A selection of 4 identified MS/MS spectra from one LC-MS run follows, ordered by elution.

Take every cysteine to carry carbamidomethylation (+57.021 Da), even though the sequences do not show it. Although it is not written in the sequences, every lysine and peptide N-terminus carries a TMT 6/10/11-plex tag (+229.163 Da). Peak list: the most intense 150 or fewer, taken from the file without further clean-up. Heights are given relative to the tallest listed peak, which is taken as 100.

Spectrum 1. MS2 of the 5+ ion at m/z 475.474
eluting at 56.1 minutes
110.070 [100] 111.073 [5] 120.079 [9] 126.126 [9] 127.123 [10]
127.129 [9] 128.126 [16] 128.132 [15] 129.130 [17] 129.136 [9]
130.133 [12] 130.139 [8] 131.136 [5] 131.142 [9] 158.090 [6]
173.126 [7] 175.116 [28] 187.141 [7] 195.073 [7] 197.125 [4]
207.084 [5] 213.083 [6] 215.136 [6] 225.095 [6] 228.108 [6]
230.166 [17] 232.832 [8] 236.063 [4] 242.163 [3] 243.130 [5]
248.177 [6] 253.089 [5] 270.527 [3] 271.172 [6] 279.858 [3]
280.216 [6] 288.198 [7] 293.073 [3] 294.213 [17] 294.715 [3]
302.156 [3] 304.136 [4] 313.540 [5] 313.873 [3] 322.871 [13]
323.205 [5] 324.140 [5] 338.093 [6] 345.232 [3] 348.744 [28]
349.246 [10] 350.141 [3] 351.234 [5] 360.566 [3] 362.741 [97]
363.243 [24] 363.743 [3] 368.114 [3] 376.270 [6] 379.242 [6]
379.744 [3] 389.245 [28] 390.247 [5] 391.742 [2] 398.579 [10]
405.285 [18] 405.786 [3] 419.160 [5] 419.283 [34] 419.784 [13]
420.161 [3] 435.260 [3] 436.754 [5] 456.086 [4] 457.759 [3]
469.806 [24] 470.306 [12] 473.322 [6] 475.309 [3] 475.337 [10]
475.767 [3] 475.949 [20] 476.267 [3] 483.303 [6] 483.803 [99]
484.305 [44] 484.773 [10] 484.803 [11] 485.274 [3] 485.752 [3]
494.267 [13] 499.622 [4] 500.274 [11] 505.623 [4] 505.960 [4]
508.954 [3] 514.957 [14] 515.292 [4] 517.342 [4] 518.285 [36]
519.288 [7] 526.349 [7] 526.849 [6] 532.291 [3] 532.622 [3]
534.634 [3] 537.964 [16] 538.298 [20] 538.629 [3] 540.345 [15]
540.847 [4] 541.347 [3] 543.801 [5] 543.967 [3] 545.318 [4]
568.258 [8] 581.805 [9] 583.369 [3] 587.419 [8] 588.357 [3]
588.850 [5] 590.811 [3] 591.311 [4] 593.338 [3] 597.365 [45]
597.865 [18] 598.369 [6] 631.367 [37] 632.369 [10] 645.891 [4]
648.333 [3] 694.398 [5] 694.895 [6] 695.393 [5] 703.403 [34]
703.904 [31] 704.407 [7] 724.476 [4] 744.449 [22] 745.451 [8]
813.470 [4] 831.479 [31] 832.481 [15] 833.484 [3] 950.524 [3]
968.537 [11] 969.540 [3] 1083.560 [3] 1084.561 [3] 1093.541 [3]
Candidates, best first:
#1 KHLEINPDHSIIETLR: 0.99
Stretches of unproven order: none
Ion assignments:
- y1 +R, 175.12
- y2 +L, 288.20
- y3 +T, 389.25
- y4 +E, 518.29
- y5 +I, 631.37
- y6 +I, 744.45
- y7 +S, 831.48
- y8 +H, 968.54
- y8++, 484.77
- y9 +D, 1083.56
- y10++ +P, 590.81
- b1 +K, 587.42
- b1++, 294.21
- b2 +H, 724.48
- b2++, 362.74
- b2+++, 242.16
- b3++ +L, 419.28
- b3+++, 279.86
- b4++ +E, 483.80
- b4+++, 322.87
- b5++ +I, 540.35
- b5+++, 360.57
- b6++ +N, 597.37
- b6+++, 398.58
- b7++ +P, 645.89
- b8++ +D, 703.40
- b9+++ +H, 514.96
- b10+++ +S, 543.97
- y1-NH3, 158.09
- y2-NH3, 271.17
- y4-H2O, 500.27
- y7-H2O, 813.47
- y8-H2O, 950.52
- y10-H2O++, 581.81
- b6-H2O++, 588.36
- b6-NH3++, 588.85
- b8-H2O++, 694.40
- b8-NH3++, 694.90
- internal TL-CO, 187.14
- internal TL-H2O, 197.13
- internal HS-H2O, 207.08
- internal PD, 213.08
- internal TL, 215.14
- internal HS, 225.10
- internal LE, 243.13
- internal DH, 253.09
- internal PDH, 350.14
- immonium H, 110.07
- cleaved tag, 230.17
- reporter ion, 126.13
- reporter ion, 127.12
- reporter ion, 127.13
- reporter ion, 128.13
- reporter ion, 128.13
- reporter ion, 129.13
- reporter ion, 129.14
- reporter ion, 130.13
- reporter ion, 130.14
- reporter ion, 131.14
- reporter ion, 131.14
- immonium H 13C, 111.07
- b1++ 13C, 294.72
- b4+++ 13C, 323.21
- b2++ 13C, 363.24
- b2++ 13C2, 363.74
- y3 13C, 390.25
- b3++ 13C, 419.78
- b4++ 13C, 484.31
- b4++ 13C2, 484.80
- y8++ 13C, 485.27
- b9+++ 13C, 515.29
- y4 13C, 519.29
- b5++ 13C, 540.85
- b5++ 13C2, 541.35
- y10++ 13C, 591.31
- b6++ 13C, 597.87
- b6++ 13C2, 598.37
- y5 13C, 632.37
- b8-NH3++ 13C, 695.39
- b8++ 13C, 703.90
- b8++ 13C2, 704.41
- y6 13C, 745.45
- y7 13C, 832.48
- y7 13C2, 833.48
- y8 13C, 969.54
- y9 13C, 1084.56

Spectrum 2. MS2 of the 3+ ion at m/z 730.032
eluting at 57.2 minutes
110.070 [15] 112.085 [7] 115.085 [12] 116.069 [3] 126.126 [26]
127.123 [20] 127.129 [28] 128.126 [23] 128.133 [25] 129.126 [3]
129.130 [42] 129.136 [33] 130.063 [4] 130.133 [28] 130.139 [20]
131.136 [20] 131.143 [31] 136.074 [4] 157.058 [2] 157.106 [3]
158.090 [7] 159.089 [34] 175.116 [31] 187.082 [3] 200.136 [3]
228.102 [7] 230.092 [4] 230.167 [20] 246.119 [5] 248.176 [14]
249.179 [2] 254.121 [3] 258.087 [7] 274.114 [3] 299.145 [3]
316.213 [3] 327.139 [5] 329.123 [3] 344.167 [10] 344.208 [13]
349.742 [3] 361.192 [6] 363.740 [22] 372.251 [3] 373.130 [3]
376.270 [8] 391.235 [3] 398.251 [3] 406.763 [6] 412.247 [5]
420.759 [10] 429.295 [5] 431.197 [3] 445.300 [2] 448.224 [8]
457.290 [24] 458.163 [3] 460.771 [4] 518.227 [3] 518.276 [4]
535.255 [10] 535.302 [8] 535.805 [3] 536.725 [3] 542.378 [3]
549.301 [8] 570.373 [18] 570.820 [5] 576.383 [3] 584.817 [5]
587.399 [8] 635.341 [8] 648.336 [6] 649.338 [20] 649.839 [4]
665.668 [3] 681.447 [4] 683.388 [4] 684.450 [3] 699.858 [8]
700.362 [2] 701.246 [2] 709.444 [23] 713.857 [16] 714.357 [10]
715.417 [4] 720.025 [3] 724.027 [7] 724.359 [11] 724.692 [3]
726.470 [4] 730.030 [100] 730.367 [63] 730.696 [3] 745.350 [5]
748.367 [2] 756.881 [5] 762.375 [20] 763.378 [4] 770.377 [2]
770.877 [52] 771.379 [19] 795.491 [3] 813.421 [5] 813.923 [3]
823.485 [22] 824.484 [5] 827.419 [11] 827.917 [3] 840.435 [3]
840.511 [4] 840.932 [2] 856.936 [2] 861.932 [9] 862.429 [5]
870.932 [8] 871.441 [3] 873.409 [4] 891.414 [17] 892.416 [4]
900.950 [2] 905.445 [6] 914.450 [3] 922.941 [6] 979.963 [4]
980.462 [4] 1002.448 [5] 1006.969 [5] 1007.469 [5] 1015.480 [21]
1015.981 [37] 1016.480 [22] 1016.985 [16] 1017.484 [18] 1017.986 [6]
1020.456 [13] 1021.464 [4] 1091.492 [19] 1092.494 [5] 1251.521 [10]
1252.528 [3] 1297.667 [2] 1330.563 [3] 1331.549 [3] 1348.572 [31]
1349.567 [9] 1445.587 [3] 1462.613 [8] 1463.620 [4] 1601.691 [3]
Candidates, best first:
#1 NLLRNPCAEENLSSWR: 0.99
Stretches of unproven order: none
Ion assignments:
- y1 +R, 175.12
- y2 +W, 361.19
- y3 +S, 448.22
- y4 +S, 535.26
- y5 +L, 648.34
- y6 +N, 762.38
- y7 +E, 891.41
- y8 +E, 1020.46
- y9 +A, 1091.49
- y10 +C, 1251.52
- y11 +P, 1348.57
- y12 +N, 1462.61
- y15++ +LLR, 922.94
- b1 +N, 344.21
- b2 +L, 457.29
- b3 +L, 570.37
- b4 +R, 726.47
- b4++, 363.74
- b5 +N, 840.51
- b5++, 420.76
- b7++ +PC, 549.30
- b8++ +A, 584.82
- b9 +E, 1297.67
- b9++, 649.34
- b10++ +E, 713.86
- b11++ +N, 770.88
- b12++ +L, 827.42
- b13++ +S, 870.93
- b14++ +S, 914.45
- y1-H2O, 157.11
- y1-NH3, 158.09
- y2-NH3, 344.17
- y3-NH3, 431.20
- y4-NH3, 518.23
- y6-NH3, 745.35
- y7-H2O, 873.41
- y8-H2O, 1002.45
- y11-H2O, 1330.56
- y11-NH3, 1331.55
- y12-NH3, 1445.59
- y13-NH3, 1601.69
- b4-NH3, 709.44
- b5-NH3, 823.49
- b5-NH3++, 412.25
- b6-NH3++, 460.77
- b13-H2O++, 861.93
- b14-H2O++, 905.45
- a1, 316.21
- a2, 429.30
- a3, 542.38
- parent-H2O+++, 724.03
- parent-NH3+++, 724.36
- parent+++, 730.03
- internal PC-CO, 230.09
- internal SW-CO, 246.12
- internal PC, 258.09
- internal SW, 274.11
- internal PCA, 329.12
- internal EEN, 373.13
- internal PCAE, 458.16
- internal PCAEEN, 701.25
- immonium R-NH3, 112.09
- immonium W, 159.09
- cleaved tag, 230.17
- reporter ion, 126.13
- reporter ion, 127.12
- reporter ion, 127.13
- reporter ion, 128.13
- reporter ion, 128.13
- reporter ion, 129.13
- reporter ion, 129.13
- reporter ion, 129.14
- reporter ion, 130.13
- reporter ion, 130.14
- reporter ion, 131.14
- reporter ion, 131.14
- b9++ 13C, 649.84
- b10++ 13C, 714.36
- parent-NH3+++ 13C, 724.69
- parent+++ 13C, 730.37
- parent+++ 13C2, 730.70
- y6 13C, 763.38
- b11++ 13C, 771.38
- b5-NH3 13C, 824.48
- b12++ 13C, 827.92
- b13-H2O++ 13C, 862.43
- b13++ 13C, 871.44
- y7 13C, 892.42
- y8 13C, 1021.46
- y9 13C, 1092.49
- y10 13C, 1252.53
- y11 13C, 1349.57
- y12 13C, 1463.62

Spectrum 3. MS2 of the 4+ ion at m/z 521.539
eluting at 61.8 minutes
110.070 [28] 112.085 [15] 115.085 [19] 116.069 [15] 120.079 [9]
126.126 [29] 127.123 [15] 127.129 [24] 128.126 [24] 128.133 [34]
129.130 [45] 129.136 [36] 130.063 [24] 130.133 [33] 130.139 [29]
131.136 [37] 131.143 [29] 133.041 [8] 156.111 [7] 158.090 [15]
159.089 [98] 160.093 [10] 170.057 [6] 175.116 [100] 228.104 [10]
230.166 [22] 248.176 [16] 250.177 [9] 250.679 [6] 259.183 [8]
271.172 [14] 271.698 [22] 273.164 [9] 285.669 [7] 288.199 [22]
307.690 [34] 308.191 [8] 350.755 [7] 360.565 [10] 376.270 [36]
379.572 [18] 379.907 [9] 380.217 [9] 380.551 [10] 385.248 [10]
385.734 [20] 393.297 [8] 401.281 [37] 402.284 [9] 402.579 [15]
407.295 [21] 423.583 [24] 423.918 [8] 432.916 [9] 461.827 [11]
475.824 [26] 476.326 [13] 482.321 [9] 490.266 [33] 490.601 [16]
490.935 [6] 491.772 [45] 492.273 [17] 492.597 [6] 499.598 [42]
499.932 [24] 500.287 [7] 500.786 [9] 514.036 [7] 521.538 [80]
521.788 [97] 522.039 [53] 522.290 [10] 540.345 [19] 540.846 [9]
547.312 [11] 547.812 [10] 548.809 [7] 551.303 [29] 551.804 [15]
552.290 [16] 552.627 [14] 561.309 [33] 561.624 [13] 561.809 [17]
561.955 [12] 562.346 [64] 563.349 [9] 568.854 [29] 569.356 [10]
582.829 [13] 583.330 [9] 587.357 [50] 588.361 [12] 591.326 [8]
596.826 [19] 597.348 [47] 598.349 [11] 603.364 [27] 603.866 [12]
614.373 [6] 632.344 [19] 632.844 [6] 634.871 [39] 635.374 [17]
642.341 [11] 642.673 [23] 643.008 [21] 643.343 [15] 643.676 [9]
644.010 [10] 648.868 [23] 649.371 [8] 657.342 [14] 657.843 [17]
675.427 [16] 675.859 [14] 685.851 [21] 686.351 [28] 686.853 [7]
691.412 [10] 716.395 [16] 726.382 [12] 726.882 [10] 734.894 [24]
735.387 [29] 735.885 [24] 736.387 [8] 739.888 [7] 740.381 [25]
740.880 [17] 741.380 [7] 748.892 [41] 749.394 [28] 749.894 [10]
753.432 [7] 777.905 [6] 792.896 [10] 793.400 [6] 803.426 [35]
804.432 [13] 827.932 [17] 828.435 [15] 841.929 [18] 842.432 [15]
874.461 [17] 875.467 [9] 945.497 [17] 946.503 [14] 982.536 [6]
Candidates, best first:
#1 LRDVGPDRAASEWLLR: 0.99
Stretches of unproven order: L1-R2, P6-D7
Ion assignments:
- y1 +R, 175.12
- y2 +L, 288.20
- y3 +L, 401.28
- y4 +W, 587.36
- y5 +E, 716.40
- y6 +S, 803.43
- y7 +A, 874.46
- y8 +A, 945.50
- y9++ +R, 551.30
- y11++ +PD, 657.34
- y12++ +G, 685.85
- y13++ +V, 735.39
- y14++ +D, 792.90
- b2++ +LR, 250.18
- b3 +D, 614.37
- b3++, 307.69
- b5++ +VG, 385.73
- b7 +PD, 982.54
- b7++, 491.77
- b8+++ +R, 380.22
- b12++, 748.89
- b12+++, 499.60
- b13++ +W, 841.93
- b13+++, 561.62
- y1-NH3, 158.09
- y2-NH3, 271.17
- y4-NH3++, 285.67
- y13-H2O++, 726.38
- b2-NH3, 482.32
- b3-NH3, 597.35
- b5-NH3, 753.43
- b8-NH3++, 561.31
- b9-NH3++, 596.83
- b10-NH3++, 632.34
- b11-NH3++, 675.86
- b12-H2O++, 739.89
- b12-NH3++, 740.38
- parent++++, 521.54
- immonium R-NH3, 112.09
- immonium W, 159.09
- cleaved tag, 230.17
- reporter ion, 126.13
- reporter ion, 127.12
- reporter ion, 127.13
- reporter ion, 128.13
- reporter ion, 128.13
- reporter ion, 129.13
- reporter ion, 129.14
- reporter ion, 130.13
- reporter ion, 130.14
- reporter ion, 131.14
- reporter ion, 131.14
- immonium W 13C, 160.09
- b2++ 13C, 250.68
- b3++ 13C, 308.19
- b8+++ 13C, 380.55
- y3 13C, 402.28
- b7++ 13C, 492.27
- b12+++ 13C, 499.93
- parent++++ 13C, 521.79
- parent++++ 13C2, 522.04
- parent++++ 13C3, 522.29
- y9++ 13C, 551.80
- b8-NH3++ 13C, 561.81
- b13+++ 13C, 561.96
- y4 13C, 588.36
- b3-NH3 13C, 598.35
- b10-NH3++ 13C, 632.84
- y11++ 13C, 657.84
- y12++ 13C, 686.35
- y12++ 13C2, 686.85
- y13-H2O++ 13C, 726.88
- y13++ 13C, 735.89
- y13++ 13C2, 736.39
- b12-NH3++ 13C, 740.88
- b12-NH3++ 13C2, 741.38
- b12++ 13C, 749.39
- b12++ 13C2, 749.89
- y14++ 13C, 793.40
- y6 13C, 804.43
- b13++ 13C, 842.43
- y7 13C, 875.47
- y8 13C, 946.50

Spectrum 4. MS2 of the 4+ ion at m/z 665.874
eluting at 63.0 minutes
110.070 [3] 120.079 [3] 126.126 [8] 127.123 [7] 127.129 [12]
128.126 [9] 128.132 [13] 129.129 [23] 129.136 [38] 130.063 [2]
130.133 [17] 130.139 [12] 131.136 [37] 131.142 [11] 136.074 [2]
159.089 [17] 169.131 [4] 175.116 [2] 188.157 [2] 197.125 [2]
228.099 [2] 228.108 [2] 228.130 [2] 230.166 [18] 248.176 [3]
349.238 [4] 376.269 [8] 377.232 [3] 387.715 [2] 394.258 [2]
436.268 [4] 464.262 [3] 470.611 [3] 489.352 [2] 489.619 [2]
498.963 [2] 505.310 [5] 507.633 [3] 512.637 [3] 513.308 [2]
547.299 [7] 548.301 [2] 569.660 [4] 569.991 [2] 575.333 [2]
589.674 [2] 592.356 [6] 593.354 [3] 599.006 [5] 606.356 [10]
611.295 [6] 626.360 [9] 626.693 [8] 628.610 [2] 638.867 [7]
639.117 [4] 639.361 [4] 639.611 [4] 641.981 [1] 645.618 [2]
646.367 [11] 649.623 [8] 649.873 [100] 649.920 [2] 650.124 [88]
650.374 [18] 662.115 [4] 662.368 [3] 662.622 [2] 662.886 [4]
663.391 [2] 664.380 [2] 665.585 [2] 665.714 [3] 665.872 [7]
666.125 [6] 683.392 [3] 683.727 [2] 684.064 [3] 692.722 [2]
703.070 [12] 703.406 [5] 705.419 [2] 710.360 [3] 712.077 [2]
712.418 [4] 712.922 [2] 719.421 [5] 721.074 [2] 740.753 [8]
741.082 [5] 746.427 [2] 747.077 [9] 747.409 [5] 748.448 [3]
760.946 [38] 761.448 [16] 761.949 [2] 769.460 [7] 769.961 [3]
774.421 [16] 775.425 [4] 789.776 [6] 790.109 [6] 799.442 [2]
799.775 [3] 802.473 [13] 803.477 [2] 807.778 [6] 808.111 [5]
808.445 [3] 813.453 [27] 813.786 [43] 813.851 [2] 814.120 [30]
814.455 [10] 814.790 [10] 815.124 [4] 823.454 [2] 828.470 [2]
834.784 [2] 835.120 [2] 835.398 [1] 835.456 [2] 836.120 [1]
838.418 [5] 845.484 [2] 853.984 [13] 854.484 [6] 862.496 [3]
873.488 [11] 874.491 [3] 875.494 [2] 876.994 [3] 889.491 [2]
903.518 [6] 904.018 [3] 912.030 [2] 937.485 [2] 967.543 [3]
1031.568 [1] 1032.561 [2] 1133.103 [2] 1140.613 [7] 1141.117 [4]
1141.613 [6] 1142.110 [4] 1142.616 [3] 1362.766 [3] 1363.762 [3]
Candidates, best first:
#1 FSM(ox)VQVWPVRQVRPVTEK: 0.99
Stretches of unproven order: P8-R13
Ion assignments:
- y1 +K, 376.27
- y2 +E, 505.31
- y3 +T, 606.36
- y4 +V, 705.42
- y5 +P, 802.47
- y11++, 769.46
- y11+++, 513.31
- y12++ +W, 862.50
- y12+++, 575.33
- y13++ +V, 912.03
- y15+++ +VQ, 684.06
- b1 +F, 377.23
- b2 +S, 464.26
- b3 +M(ox), 611.30
- b4 +V, 710.36
- b5 +Q, 838.42
- b6 +V, 937.49
- y9-NH3++, 662.89
- y10-NH3++, 712.42
- y11-NH3++, 760.95
- y12-NH3++, 853.98
- y13-NH3++, 903.52
- y14-NH3++, 967.54
- b3-CH4SO, 547.30
- b4-CH4SO, 646.37
- b5-CH4SO, 774.42
- b6-CH4SO, 873.49
- a1, 349.24
- a2, 436.27
- parent-CH4SO++++, 649.87
- parent++++, 665.87
- immonium F, 120.08
- immonium W, 159.09
- cleaved tag, 230.17
- reporter ion, 126.13
- reporter ion, 127.12
- reporter ion, 127.13
- reporter ion, 128.13
- reporter ion, 128.13
- reporter ion, 129.13
- reporter ion, 129.14
- reporter ion, 130.13
- reporter ion, 130.14
- reporter ion, 131.14
- reporter ion, 131.14
- b3-CH4SO 13C, 548.30
- parent-CH4SO++++ 13C, 650.12
- parent-CH4SO++++ 13C2, 650.37
- y9-NH3++ 13C, 663.39
- parent++++ 13C, 666.13
- y10-NH3++ 13C, 712.92
- y11-NH3++ 13C, 761.45
- y11-NH3++ 13C2, 761.95
- y11++ 13C, 769.96
- b5-CH4SO 13C, 775.43
- y5 13C, 803.48
- y12-NH3++ 13C, 854.48
- b6-CH4SO 13C, 874.49
- b6-CH4SO 13C2, 875.49
- y13-NH3++ 13C, 904.02

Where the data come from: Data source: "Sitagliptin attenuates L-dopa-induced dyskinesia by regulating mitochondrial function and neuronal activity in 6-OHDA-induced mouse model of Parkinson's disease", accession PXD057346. The sample originates from Mus musculus. The study tests whether sitagliptin, an antidiabetic drug, reduces L-dopa-induced dyskinesia in a mouse model of Parkinson's disease made by unilateral 6-OHDA lesion. Lesioned mice received L-dopa with vehicle or with sitagliptin for 11 days, and striatal proteomes were compared by TMT 11-plex labelling with high-pH fractionation. The sample: run type: fraction series; material: striatum; mixed conditions: vehicle + L-dopa and sitagliptin + L-dopa; fraction: fraction 07. The peptides come from proteins digested with trypsin. Tandem mass spectra were obtained on Orbitrap Exploris 240 by means of HCD fragmentation.